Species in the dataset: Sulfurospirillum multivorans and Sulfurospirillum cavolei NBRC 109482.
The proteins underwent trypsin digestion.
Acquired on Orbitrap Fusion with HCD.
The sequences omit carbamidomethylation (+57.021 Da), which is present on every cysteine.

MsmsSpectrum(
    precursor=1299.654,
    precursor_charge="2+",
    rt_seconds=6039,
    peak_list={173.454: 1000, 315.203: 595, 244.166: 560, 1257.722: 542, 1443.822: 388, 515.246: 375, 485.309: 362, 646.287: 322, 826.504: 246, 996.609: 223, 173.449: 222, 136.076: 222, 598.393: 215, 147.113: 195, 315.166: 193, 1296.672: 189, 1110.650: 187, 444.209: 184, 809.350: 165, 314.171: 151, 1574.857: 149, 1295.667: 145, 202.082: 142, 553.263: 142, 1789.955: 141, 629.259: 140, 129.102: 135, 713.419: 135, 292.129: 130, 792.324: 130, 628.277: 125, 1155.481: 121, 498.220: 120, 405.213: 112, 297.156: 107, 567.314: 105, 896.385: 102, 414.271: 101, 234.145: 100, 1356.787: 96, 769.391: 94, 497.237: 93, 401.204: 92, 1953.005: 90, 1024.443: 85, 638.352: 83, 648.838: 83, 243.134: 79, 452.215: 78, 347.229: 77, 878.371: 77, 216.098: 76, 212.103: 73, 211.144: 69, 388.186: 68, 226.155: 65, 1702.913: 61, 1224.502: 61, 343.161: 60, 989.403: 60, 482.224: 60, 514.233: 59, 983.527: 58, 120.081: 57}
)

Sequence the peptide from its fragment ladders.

From precursor m/z 1299.654 and charge 2+, the neutral mass comes to 2597.293 Da.

Stepping through the y ions from the C-terminus, beginning from water plus a proton (19.018):
y1 147.113: +128.095 = K
y2 244.166: +97.053 = P
y3 315.203: +71.037 = A
y4 414.271: +99.068 = V
y5 485.309: +71.038 = A
y6 598.393: +113.084 = L/I
y7 713.419: +115.026 = D
y8 826.504: +113.085 = L/I
y10 996.609: +170.105 = maybe A + V, or G + L/I; order not shown
y11 1110.650: +114.041 = N
y12 1257.722: +147.072 = F
y13 1356.787: +99.065 = V
y14 1443.822: +87.035 = S
y15 1574.857: +131.035 = M
y16 1702.913: +128.056 = Q
y17 1789.955: +87.042 = S
y18 1953.005: +163.050 = Y
Delta (MH+ - last y): 645.30 = unidentified residues

We read the b series from the N-terminus, starting from a proton (1.007):
b2 202.082: +201.075 = maybe N + S; order not shown
b3 315.166: +113.084 = L/I
b4 444.209: +129.043 = E
b5 515.246: +71.037 = A
b6 646.287: +131.041 = M
b7 809.350: +163.063 = Y
b8 896.385: +87.035 = S
b9 1024.443: +128.058 = Q
b10 1155.481: +131.038 = M

What the steps support is [201.075 Da]LEAMYSQMSVFN[170.105 Da]LDLAVAPK; they leave the rest open. Any L could be I.

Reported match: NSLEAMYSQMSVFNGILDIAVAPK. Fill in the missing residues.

NS accounts for the 201.075 gap (calc. 201.075).
GI accounts for the 170.105 gap (calc. 170.106).
Calculated mass 2597.287 Da; observed 2597.293 Da.

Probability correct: 99%
Interpreted peaks:
- imm(F), 120.081
- y1-H2O, 129.102
- imm(Y), 136.076
- y1, 147.113
- b2, 202.082
- internal-SQ, 216.098
- y2-H2O, 226.155
- internal-LE, 243.134
- y2, 244.166
- b3-H2O, 297.156
- internal-LEA, 314.171
- b3, 315.166
- y3, 315.203
- internal-SLEA, 401.204
- y4, 414.271
- b4, 444.209
- y5, 485.309
- b5-H2O, 497.237
- b5-NH3, 498.220
- b5, 515.246
- y6, 598.393
- b6-H2O, 628.277
- b6-NH3, 629.259
- b6, 646.287
- y7, 713.419
- b7-NH3, 792.324
- b7, 809.350
- y8, 826.504
- b8-H2O, 878.371
- b8, 896.385
- y10, 996.609
- b9, 1024.443
- y11, 1110.650
- b10, 1155.481
- b11-H2O, 1224.502
- y12, 1257.722
- y13, 1356.787
- y14, 1443.822
- y15, 1574.857
- y16, 1702.913
- y17, 1789.955
- y18, 1953.005